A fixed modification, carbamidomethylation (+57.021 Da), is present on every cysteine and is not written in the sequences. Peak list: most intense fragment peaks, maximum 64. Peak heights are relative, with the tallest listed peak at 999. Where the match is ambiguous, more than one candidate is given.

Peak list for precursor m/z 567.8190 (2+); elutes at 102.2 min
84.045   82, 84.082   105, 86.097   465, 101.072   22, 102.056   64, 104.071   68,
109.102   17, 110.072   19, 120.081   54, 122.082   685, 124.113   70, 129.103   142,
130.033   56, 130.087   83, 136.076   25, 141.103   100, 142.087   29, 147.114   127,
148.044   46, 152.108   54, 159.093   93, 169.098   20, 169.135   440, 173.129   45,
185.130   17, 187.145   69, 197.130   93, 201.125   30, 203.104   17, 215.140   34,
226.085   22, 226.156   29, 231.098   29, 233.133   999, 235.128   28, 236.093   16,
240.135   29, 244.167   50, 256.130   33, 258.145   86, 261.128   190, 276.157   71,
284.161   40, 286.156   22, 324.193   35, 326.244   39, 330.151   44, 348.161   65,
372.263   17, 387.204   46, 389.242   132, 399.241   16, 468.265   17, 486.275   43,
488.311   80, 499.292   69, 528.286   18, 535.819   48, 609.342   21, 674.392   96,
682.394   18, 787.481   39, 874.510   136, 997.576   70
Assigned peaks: y1 +K = 147.114; y2 +E = 276.157; y3 +L = 389.242; y4 +V = 488.311; y5 +W = 674.392; y6 +I = 787.481; y7 +S = 874.510; b2 +M[Oxidation]I = 261.128; b3 +S = 348.161; y1-H2O = 129.103; y1-NH3 = 130.087; y2-H2O = 258.145; b2-CH4SO = 197.130; b3-CH4SO = 284.161; b3-H2O = 330.151; b6-CH4SO = 682.394; a2 = 233.133; prec-CH4SO++ = 535.819; internal IS-CO = 173.129; internal IS = 201.125; internal WV = 286.156; internal SIW = 387.204; internal IWV = 399.241; internal SIWV = 486.275; internal WVLE = 528.286; E-H2O immonium = 84.045; K-NH3 immonium = 84.082; L/I immonium = 86.097; E immonium = 102.056; W immonium = 159.093
Best hit: M[Oxidation]ISIWVLEK
Chance of being right: 99%
PTMs: oxidation on M1
Matched intensity: 60%
Bonds covered: 7 of 8
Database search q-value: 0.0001
Measured neutral mass: 1133.623 Da
Residues whose order the peaks leave open: M1-I2

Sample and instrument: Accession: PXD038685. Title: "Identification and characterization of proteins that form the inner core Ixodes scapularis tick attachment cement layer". The study's record names Ixodes scapularis and Oryctolagus cuniculus. Conditions of this sample: extract: urea protein extract, trypsin digest. The proteins underwent trypsin digestion. The instrument was Q Exactive HF.